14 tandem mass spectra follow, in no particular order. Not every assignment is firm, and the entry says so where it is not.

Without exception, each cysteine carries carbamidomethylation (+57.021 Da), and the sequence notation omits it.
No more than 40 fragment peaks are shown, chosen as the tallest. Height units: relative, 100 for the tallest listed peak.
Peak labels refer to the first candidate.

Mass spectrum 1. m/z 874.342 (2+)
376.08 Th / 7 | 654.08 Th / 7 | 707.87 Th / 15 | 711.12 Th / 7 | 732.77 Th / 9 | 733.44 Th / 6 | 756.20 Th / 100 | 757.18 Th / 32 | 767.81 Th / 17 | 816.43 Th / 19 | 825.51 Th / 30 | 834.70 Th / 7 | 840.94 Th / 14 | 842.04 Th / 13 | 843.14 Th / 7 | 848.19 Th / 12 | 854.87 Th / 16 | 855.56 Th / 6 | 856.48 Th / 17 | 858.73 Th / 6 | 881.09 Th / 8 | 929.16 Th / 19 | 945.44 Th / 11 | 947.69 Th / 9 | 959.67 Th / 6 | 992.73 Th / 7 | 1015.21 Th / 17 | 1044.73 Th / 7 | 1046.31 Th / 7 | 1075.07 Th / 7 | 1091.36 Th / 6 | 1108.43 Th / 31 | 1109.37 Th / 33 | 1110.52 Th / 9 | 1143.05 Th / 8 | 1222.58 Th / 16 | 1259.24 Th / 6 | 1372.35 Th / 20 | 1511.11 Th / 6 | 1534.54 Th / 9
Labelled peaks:
mz,ion
376.08,b3
654.08,y5
733.44,b6
825.51,parent-H3PO4++
1015.21,y8
1046.31,y9-H3PO4
1222.58,b10
1259.24,y10
1372.35,y11
1534.54,b13-H3PO4
Best candidate: YVILDEMDDQENS[+79.9663]P
Certainty: 99%
Modified residues: phosphorylation on S13 | Formula: C70H107N16O32PS | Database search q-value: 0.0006

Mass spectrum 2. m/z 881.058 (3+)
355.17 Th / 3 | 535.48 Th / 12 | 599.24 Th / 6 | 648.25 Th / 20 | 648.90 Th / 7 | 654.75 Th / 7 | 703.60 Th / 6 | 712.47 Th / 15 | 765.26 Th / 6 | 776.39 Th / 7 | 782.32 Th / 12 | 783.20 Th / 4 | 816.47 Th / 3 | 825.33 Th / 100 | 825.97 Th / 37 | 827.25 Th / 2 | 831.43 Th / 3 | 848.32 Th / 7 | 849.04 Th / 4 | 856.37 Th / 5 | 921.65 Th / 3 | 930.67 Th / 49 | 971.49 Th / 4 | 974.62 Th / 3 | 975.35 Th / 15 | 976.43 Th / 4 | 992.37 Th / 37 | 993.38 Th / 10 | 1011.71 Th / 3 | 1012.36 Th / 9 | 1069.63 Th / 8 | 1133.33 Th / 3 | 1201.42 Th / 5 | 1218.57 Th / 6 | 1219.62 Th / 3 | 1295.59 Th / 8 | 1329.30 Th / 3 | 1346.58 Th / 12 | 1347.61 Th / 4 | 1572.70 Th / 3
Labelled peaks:
mz,ion
535.48,y9++
599.24,y11-H3PO4++
648.25,y11++
712.47,y12++
765.26,b6-NH3
776.39,y14-H3PO4++
782.32,b6
783.20,b6 M+1
816.47,y14-H2O++
825.33,y14++
930.67,y16++
971.49,y9-H3PO4
975.35,b8-NH3
976.43,b8-NH3 M+1
992.37,b8
993.38,b8 M+1
1012.36,y17++
1218.57,b10
1219.62,b10 M+1
1295.59,y11
1346.58,b11
1347.61,b11 M+1
1572.70,b13
Best candidate: FVEENYPLPEQPEPLSEDDS[+79.9663]VK
Certainty: 45%
Could also be: FVEENYPLPEQPEPLS[+79.9663]EDDSVK (prob. 45%)
These differ only in where the modification sits.

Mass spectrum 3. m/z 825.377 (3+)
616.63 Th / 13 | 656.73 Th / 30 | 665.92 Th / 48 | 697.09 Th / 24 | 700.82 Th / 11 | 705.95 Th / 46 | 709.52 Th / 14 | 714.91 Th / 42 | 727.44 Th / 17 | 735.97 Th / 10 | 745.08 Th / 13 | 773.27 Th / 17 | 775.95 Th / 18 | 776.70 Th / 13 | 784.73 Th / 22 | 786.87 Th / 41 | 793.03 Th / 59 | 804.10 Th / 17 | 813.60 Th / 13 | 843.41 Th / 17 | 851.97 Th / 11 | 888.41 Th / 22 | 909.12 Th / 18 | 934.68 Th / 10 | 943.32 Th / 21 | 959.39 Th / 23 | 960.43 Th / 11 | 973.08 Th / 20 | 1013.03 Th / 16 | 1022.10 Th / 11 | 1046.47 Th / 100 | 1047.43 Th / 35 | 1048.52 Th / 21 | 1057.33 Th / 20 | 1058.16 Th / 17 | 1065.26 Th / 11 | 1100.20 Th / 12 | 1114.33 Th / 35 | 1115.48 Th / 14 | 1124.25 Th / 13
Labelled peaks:
mz,ion
656.73,y12++
665.92,b13-H3PO4++
709.52,b14-H3PO4++
714.91,b13++
735.97,y14-H3PO4++
773.27,y7 or b8-H2O
784.73,y14++ or b15-H2O++
793.03,parent-H3PO4+++
888.41,y8
909.12,b17++
943.32,y17++
959.39,y9
960.43,y9 M+1
973.08,b19-H3PO4++
1022.10,b19++
1046.47,y10
1047.43,y10 M+1
1057.33,b20++
1114.33,b21++
Best candidate: GSEDTVSDDKQS[+79.9663]VSADDLLALTK
Certainty: 65%
Could also be: GSEDTVS[+79.9663]DDKQSVSADDLLALTK (prob. 25%); GS[+79.9663]EDTVSDDKQSVSADDLLALTK (prob. 5%)
These differ only in where the modification sits.

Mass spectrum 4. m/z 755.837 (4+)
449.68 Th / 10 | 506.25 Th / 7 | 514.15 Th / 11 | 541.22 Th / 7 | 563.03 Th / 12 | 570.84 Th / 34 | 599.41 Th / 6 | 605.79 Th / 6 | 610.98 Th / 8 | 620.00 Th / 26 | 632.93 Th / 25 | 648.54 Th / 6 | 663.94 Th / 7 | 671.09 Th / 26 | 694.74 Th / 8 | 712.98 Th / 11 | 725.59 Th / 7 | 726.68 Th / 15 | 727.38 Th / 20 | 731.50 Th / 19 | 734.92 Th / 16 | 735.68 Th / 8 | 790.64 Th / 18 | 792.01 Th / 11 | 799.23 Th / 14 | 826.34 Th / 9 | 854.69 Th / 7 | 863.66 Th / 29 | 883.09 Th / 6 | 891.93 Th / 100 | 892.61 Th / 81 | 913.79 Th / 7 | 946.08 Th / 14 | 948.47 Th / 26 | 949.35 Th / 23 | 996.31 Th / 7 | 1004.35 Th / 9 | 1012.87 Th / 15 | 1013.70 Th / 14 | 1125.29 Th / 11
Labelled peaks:
mz,ion
514.15,b10-H3PO4++
570.84,b11-H3PO4++
599.41,b12-H3PO4++
620.00,b11++
632.93,y17+++
648.54,b12++
663.94,b13-H3PO4++
671.09,y12++
712.98,b13++
731.50,parent-H3PO4++++
734.92,y13++
792.01,b15-H3PO4++
799.23,b8-H3PO4 or y14++
863.66,y15++
883.09,y16-H2O++
891.93,y16++
946.08,y25+++
948.47,y17++
996.31,b9
1012.87,y18++
1125.29,b10
Best candidate: GQSS[+79.9663]REGDVELGEQQGGDQGLEDFFKK
Certainty: 45%
Could also be: GQS[+79.9663]SREGDVELGEQQGGDQGLEDFFKK (prob. 45%)
These differ only in where the modification sits.

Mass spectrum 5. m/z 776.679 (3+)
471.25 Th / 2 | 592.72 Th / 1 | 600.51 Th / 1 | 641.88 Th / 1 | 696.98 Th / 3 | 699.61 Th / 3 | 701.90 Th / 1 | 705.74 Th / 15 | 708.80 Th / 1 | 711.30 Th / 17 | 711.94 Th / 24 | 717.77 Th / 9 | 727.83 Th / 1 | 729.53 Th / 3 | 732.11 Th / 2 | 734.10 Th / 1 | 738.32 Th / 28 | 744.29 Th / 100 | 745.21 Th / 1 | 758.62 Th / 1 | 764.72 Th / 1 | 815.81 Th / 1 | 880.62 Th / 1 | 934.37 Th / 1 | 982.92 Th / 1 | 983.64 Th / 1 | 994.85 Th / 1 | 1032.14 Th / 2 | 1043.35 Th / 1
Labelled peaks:
mz,ion
744.29,parent-H3PO4+++
Best candidate: HKKQELS[+79.9663]DTS[+79.9663]EGEVEARPK
Certainty: 60%
Could also be: HKKQELS[+79.9663]DT[+79.9663]SEGEVEARPK (prob. 25%)
These differ only in where the modification sits.

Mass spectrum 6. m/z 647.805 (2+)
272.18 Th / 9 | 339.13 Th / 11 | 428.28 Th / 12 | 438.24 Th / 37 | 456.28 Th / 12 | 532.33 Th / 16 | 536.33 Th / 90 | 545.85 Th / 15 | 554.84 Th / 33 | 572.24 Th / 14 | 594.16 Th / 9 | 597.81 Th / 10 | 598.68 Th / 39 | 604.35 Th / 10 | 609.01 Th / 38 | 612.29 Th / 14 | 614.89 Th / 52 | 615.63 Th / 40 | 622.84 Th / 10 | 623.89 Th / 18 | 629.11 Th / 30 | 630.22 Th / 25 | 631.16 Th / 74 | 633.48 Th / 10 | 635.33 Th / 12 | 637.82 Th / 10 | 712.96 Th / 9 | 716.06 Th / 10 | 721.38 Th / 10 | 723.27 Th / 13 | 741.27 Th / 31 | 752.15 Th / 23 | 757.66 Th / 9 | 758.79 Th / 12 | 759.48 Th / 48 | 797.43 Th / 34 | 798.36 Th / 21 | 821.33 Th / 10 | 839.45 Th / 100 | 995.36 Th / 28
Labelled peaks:
mz,ion
272.18,y2 or a3
339.13,b4-H2O
428.28,a5
438.24,y4-H3PO4 or b5-H2O
456.28,b5
536.33,y4
554.84,y10++
598.68,parent-H3PO4++
604.35,y11++
612.29,b7-H2O
741.27,y7-H3PO4
752.15,y6
759.48,b8
821.33,y7-H2O
839.45,y7
995.36,y9
Best candidate: SVLGVSSEPS[+79.9663]PR
Certainty: 99%
Modified residues: phosphorylation on S10 | Formula: C51H88N15O22P | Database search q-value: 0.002

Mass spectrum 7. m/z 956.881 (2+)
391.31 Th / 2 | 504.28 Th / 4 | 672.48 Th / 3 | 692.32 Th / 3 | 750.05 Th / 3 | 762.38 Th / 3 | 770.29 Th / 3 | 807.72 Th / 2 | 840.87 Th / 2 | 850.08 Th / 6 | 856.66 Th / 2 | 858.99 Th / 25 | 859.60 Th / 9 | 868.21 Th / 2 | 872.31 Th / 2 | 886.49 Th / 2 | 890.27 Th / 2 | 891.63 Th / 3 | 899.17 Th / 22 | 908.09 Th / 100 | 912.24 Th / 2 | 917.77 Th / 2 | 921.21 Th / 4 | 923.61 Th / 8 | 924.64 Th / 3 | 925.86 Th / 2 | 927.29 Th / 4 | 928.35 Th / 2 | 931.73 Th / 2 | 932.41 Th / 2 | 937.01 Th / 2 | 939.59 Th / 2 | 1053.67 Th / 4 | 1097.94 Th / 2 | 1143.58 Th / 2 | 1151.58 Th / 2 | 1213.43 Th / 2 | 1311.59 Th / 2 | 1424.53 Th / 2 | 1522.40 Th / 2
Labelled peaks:
mz,ion
391.31,y3
504.28,y4
672.48,y6-H3PO4
692.32,y12-H3PO4++
750.05,y13-H3PO4++
762.38,b7
770.29,y6
856.66,y14++
886.49,y8-H3PO4
908.09,parent-H3PO4++
912.24,b8-NH3
932.41,b9-H3PO4
1053.67,y9-H3PO4
1143.58,b10
1311.59,b12-H3PO4
1424.53,b13-H3PO4
Best candidate: SNDDDSKS[+79.9663]TIS[+79.9663]VLSER
Certainty: 95%
Modified residues: phosphorylation on S8 and phosphorylation on S11 | Formula: C69H119N21O38P2 | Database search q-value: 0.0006

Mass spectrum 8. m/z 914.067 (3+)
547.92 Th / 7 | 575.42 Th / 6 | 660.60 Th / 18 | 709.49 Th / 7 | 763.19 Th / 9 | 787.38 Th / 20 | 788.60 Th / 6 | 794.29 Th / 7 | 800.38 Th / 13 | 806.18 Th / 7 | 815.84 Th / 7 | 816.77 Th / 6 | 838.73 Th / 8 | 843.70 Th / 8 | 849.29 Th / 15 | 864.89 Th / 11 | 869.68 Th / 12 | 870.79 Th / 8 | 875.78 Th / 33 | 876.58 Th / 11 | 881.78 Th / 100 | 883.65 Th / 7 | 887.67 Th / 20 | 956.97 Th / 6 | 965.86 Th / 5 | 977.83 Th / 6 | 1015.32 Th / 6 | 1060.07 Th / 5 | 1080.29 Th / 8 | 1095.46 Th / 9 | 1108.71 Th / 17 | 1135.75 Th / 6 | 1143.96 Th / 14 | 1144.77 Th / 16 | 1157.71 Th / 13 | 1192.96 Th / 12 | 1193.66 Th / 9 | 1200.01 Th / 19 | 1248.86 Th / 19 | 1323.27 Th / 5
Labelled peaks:
mz,ion
547.92,y10++
575.42,y5
660.60,y13-H3PO4++
787.38,y7
815.84,y15++
881.78,parent-H3PO4+++
1080.29,y20-H3PO4++
1108.71,y21-H3PO4++
1143.96,y22-H3PO4++
1157.71,y21++
1192.96,y22++
1193.66,y11
Best candidate: ILEAGNDS[+79.9663]TENVGS[+79.9663]VGHIPDLESAR
Certainty: 55%
Could also be: ILEAGNDST[+79.9663]ENVGS[+79.9663]VGHIPDLESAR (prob. 30%); something else (prob. 15%)
These differ only in where the modification sits.

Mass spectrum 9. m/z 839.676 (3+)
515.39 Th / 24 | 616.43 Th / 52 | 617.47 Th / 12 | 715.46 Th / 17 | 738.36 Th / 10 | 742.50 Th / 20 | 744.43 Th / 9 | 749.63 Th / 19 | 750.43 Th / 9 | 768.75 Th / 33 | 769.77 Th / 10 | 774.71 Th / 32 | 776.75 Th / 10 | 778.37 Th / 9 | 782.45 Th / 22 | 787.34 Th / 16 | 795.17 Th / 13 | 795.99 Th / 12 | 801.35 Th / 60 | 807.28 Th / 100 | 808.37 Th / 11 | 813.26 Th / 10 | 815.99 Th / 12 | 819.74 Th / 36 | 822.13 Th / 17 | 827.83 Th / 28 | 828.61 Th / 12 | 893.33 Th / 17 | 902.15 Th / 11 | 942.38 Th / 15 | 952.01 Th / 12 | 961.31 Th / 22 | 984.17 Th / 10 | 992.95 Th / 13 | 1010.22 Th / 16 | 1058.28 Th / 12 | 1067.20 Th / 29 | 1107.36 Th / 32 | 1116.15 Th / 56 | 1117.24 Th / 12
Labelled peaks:
mz,ion
515.39,y5
616.43,y6
617.47,y6 M+1
715.46,y7
787.34,b16-H3PO4++
807.28,parent-H3PO4+++
902.15,b17++
961.31,y9 or y19-H3PO4++
1010.22,y19++
1067.20,y21-H3PO4++ or y20++
1116.15,y21++
Best candidate: ATNPDS[+79.9663]NGSS[+79.9663]HGTGLDMVTPVSGR
Certainty: 20%
Could also be: ATNPDS[+79.9663]NGS[+79.9663]SHGTGLDMVTPVSGR (prob. 20%); ATNPDS[+79.9663]NGSSHGT[+79.9663]GLDMVTPVSGR (prob. 15%); ATNPDSNGS[+79.9663]S[+79.9663]HGTGLDMVTPVSGR (prob. 10%); something else (prob. 35%)
These differ only in where the modification sits.

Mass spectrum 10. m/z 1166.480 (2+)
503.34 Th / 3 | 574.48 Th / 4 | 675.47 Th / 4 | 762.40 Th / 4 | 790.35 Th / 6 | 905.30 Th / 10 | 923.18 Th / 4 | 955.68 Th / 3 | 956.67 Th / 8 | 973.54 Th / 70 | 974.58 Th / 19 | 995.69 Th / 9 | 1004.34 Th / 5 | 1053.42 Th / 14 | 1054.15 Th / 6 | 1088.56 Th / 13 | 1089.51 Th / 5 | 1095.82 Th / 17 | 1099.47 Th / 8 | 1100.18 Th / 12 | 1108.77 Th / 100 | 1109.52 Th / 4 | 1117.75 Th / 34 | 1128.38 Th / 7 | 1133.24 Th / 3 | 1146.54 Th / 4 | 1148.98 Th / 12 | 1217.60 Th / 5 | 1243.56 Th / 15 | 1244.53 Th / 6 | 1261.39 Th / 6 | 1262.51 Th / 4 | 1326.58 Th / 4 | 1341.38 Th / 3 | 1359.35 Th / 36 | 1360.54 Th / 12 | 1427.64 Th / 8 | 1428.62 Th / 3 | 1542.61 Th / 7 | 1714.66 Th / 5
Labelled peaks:
mz,ion
503.34,y4
574.48,y5
790.35,b8
905.30,b9
973.54,y9
974.58,y9 M+1
1004.34,y20-H3PO4++
1053.42,y20++
1088.56,y10
1089.51,y10 M+1
1117.75,parent-H3PO4++
1146.54,b12-H3PO4
1261.39,b13-H3PO4
1262.51,b13-H3PO4 M+1
1326.58,y12
1341.38,b13-H2O
1359.35,b13
1360.54,b13 M+1
1427.64,y13
1714.66,y16
Best candidate: LISCSGGDDTS[+79.9663]ADPNSTALENK
Certainty: 85%
Could also be: LISCSGGDDT[+79.9663]SADPNSTALENK (prob. 10%)
These differ only in where the modification sits.
Modified residues: phosphorylation on S11 | Formula: C89H147N26O43PS | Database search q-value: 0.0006

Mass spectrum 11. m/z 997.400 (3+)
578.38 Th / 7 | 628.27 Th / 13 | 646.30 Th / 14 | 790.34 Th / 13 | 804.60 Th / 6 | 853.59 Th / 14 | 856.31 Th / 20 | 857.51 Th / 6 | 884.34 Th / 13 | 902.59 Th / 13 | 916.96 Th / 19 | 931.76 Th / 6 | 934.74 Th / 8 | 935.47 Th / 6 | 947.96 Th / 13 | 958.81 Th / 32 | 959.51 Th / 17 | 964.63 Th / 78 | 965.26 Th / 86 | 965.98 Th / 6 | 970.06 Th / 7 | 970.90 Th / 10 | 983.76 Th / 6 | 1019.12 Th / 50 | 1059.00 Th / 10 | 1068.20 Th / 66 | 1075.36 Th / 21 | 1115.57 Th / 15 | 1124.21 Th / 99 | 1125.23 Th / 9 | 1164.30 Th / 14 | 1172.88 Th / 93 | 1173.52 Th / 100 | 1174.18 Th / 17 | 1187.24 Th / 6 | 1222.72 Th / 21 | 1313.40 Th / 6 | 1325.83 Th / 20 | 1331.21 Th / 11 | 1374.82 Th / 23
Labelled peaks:
mz,ion
578.38,y6
628.27,b6-H2O or y14-H3PO4++
646.30,b6
790.34,y16++
853.59,y18-H3PO4++
856.31,b8
857.51,b8 M+1
902.59,y18++
916.96,y27+++
931.76,b17++
934.74,y19-H3PO4++
964.63,parent-H3PO4+++
983.76,y19++
1019.12,y21-H3PO4++ or y20++
1059.00,y21-H2O++
1068.20,y21++
1075.36,y22-H3PO4++
1115.57,y22-H2O++
1124.21,y23-H3PO4++ or y22++
1172.88,y23++
1222.72,y24++ or b24-H3PO4++
1325.83,y27-H3PO4++
1331.21,y26++
1374.82,y27++
Best candidate: IESGCVPLPAYGS[+79.9663]PEGS[+79.9663]NGHAGDEGASSK
Certainty: 40%
Could also be: IESGCVPLPAYGS[+79.9663]PEGSNGHAGDEGASS[+79.9663]K (prob. 25%); IESGCVPLPAYGS[+79.9663]PEGSNGHAGDEGAS[+79.9663]SK (prob. 25%)
These differ only in where the modification sits.

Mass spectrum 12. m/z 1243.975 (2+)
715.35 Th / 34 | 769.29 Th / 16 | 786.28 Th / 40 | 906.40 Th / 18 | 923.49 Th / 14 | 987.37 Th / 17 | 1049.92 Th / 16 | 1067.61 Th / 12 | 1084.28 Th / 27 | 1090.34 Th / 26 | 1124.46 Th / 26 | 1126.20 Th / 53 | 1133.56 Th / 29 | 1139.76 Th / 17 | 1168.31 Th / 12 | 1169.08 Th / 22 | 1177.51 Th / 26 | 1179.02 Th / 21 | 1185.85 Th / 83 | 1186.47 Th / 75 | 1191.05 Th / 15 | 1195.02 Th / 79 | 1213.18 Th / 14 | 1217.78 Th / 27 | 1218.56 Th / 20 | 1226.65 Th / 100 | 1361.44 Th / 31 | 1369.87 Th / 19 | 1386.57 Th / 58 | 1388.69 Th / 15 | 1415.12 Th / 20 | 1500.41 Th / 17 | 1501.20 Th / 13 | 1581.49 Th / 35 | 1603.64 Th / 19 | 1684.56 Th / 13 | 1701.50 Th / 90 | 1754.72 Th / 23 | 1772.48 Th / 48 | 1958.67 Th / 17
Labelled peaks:
mz,ion
715.35,b5
769.29,b6-NH3
786.28,b6
906.40,y9
987.37,b8
1084.28,b9-NH3
1126.20,y11
1195.02,parent-H3PO4++
1361.44,b11
1386.57,y13
1500.41,y14
1581.49,b13
1603.64,y16-H3PO4
1684.56,y16-NH3
1701.50,y16
1772.48,y17
1958.67,y18
Best candidate: DLWNWASNNPYGYNSSSNGSSS[+79.9663]
Certainty: 30%
Could also be: DLWNWASNNPYGYNS[+79.9663]SSNGSSS (prob. 20%); DLWNWASNNPYGYNSS[+79.9663]SNGSSS (prob. 10%); DLWNWASNNPYGYNSSS[+79.9663]NGSSS (prob. 10%); something else (prob. 30%)
These differ only in where the modification sits.

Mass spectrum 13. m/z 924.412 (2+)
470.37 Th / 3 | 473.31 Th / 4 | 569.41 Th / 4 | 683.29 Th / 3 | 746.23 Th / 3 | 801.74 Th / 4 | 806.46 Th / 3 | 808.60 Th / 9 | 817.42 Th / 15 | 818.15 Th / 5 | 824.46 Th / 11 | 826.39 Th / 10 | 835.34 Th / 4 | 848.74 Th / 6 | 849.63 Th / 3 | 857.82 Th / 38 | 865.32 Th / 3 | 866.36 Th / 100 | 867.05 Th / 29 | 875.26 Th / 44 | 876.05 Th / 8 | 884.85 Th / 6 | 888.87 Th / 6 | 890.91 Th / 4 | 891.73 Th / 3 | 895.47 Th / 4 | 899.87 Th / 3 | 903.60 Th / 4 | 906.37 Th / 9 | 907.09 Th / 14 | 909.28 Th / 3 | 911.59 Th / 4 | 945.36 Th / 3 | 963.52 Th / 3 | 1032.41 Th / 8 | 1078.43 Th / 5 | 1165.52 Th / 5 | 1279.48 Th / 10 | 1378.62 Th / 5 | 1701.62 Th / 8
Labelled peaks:
mz,ion
470.37,b4
473.31,y4
569.41,b5
683.29,b6
806.46,y7-H2O
824.46,y7
875.26,parent-H3PO4++
1078.43,y9
1165.52,y10
1279.48,y11
1378.62,y12
1701.62,b15
Best candidate: NLEIVNSSS[+79.9663]PSS[+79.9663]PTKK
Certainty: 45%
Could also be: NLEIVNSS[+79.9663]SPSS[+79.9663]PTKK (prob. 25%); NLEIVNSSS[+79.9663]PS[+79.9663]SPTKK (prob. 10%); NLEIVNSS[+79.9663]SPS[+79.9663]SPTKK (prob. 5%); something else (prob. 15%)
These differ only in where the modification sits.
Source protein: Dof zinc finger protein DOF5.7 (DOF5.7, Q9LSL6)

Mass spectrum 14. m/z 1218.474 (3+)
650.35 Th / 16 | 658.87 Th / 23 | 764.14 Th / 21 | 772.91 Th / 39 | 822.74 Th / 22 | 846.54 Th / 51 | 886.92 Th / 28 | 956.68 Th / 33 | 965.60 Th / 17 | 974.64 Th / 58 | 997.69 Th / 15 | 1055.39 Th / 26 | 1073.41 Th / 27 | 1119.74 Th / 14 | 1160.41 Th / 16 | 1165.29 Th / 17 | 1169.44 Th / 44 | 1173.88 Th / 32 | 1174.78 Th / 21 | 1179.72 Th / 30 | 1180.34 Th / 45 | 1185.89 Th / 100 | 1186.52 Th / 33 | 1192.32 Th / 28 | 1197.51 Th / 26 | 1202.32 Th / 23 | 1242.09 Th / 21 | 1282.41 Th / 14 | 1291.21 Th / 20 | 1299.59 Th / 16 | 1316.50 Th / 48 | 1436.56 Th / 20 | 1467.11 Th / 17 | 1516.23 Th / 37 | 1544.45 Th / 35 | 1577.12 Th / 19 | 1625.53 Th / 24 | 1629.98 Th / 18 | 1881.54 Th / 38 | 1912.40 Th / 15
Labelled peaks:
mz,ion
658.87,y11++
772.91,y13++
822.74,y14++
846.54,y7
886.92,y15++
956.68,b16-H3PO4++
974.64,y8
1055.39,b17++ or y9-H2O
1073.41,y9
1119.74,b18++
1160.41,b19-H2O++
1169.44,b19++
1173.88,y19++
1185.89,parent-H3PO4+++
1192.32,b10
1202.32,y10
1242.09,b21-H3PO4++
1282.41,b21-H2O++ or b21-NH3++
1299.59,y11-NH3
1316.50,y11
1436.56,b12
1467.11,y25-H3PO4++
1516.23,y25++
1544.45,y13
1629.98,y27++
1881.54,b15
Best candidate: FFTQVGS[+79.9663]ESEDES[+79.9663]DYEVEVNEVQNDDVNNR
Certainty: 40%
Could also be: FFTQVGSES[+79.9663]EDES[+79.9663]DYEVEVNEVQNDDVNNR (prob. 30%); something else (prob. 30%)
These differ only in where the modification sits.

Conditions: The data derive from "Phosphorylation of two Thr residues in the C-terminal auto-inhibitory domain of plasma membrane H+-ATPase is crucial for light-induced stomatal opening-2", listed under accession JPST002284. The sample was sourced from Arabidopsis thaliana. Phosphoproteome analysis of Arabidopsis guard cell protoplasts from wild type and phot1-5 phot2-1 mutant, kept under red light with or without a blue light pulse. The aim is to find which H+-ATPase sites are phosphorylated in response to blue light in a phototropin-dependent way. Guard cell protoplasts, TCA precipitation, urea lysis, reduction/alkylation, Lys-C/trypsin digestion, HAMMOC titania phosphopeptide enrichment, nanoLC C18 (80 min gradient), LTQ-Orbitrap DDA. enzyme=trypsin. MS instrument: LTQ Orbitrap. Fragment masses are of low resolution, good to about 0.5 m/z.